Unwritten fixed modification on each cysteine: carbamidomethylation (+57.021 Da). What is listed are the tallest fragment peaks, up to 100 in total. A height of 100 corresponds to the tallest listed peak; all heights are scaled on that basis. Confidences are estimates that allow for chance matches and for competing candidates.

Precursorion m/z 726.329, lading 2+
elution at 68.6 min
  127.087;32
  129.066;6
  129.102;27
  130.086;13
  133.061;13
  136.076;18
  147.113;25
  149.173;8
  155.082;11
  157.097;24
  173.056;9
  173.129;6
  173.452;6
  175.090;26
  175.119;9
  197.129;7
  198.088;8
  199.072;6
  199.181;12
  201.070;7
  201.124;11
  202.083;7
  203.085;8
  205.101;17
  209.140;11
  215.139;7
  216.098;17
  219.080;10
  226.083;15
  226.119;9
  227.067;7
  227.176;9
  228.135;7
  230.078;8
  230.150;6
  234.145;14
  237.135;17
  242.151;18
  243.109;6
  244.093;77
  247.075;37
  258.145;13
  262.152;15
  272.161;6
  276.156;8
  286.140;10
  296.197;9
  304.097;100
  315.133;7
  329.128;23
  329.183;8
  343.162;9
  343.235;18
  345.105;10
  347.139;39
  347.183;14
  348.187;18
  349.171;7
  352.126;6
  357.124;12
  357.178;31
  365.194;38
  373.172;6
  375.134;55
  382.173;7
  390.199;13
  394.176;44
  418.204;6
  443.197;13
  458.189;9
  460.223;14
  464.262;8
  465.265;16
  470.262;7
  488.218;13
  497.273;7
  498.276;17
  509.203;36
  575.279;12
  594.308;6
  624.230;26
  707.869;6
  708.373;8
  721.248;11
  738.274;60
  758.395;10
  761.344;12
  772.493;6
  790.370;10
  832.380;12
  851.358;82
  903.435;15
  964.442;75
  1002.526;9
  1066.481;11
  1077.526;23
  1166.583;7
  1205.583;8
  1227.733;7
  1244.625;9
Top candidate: MDGAIILNDDCSK
How sure: 99%
Modified residues: only the fixed ones
Calculated monoisotopic mass: 1450.6432 Da
Share of listed intensity explained: 52%
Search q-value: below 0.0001
Species: Fusobacterium nucleatum
What each peak is: 129.102 (y1-H2O+), 130.086 (y1-NH3+), 147.113 (y1+), 219.080 (a2+), 234.145 (y2+), 242.151 (int GAI), 244.093 (int DGA), 247.075 (b2+), 304.097 (b3+), 343.162 (int LND), 345.105 (int NDD), 347.139 (a4+), 357.124 (b4-H2O+), 357.178 (int DGAI), 375.134 (b4+), 394.176 (y3+), 458.189 (int LNDD), 460.223 (a5+), 488.218 (b5+), 509.203 (y4+), 624.230 (y5+), 721.248 (y6-NH3+), 738.274 (y6+), 851.358 (y7+), 964.442 (y8+), 1077.526 (y9+), 1205.583 (y11+)

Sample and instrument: Sample from Fusobacterium nucleatum subsp. nucleatum ATCC 23726. Recorded for this sample: strain: ATCC 23726; material: cells; genome: NZ_CP028109.1. Proteins were digested with trypsin. Peptides were fragmented with HCD and the spectra were recorded on Orbitrap Fusion.